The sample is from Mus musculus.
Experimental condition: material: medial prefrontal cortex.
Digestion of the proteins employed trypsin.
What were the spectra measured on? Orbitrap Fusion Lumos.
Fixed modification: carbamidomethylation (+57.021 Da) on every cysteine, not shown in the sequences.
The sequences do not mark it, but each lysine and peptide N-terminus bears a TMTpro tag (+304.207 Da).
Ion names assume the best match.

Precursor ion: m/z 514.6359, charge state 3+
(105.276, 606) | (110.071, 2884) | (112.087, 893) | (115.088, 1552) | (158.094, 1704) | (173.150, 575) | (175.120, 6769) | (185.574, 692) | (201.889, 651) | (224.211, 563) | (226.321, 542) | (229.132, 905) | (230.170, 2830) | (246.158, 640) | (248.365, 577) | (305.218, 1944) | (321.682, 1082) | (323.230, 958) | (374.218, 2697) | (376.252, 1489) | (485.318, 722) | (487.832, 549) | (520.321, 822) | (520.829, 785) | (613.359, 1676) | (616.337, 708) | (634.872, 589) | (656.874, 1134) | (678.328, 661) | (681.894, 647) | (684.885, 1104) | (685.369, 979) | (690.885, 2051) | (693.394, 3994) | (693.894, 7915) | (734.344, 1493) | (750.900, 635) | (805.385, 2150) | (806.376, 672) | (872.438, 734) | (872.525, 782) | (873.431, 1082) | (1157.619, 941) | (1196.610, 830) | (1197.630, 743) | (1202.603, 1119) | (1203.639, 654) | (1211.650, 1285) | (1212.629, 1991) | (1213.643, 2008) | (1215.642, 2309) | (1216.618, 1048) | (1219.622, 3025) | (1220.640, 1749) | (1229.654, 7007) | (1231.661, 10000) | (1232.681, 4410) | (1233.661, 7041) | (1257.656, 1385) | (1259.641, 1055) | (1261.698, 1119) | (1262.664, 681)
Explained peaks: 175.12 y1 +R, 246.16 y2 +A, 374.22 y4 +GA, 734.34 y8, 805.39 y9 +A, 520.32 b5++, 613.36 b7++ +EG, 158.09 y1-NH3, 229.13 y2-NH3, 112.09 immonium R-NH3, 305.22 cleaved tag
Putative peptide: KAGSSEGAAR (confident, 99%)
Modified residues: only the fixed ones; Error: +2.6 ppm; Bond coverage: 7 of 9; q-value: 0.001; Organism: Mus musculus; Stretches of unproven order: G3-S5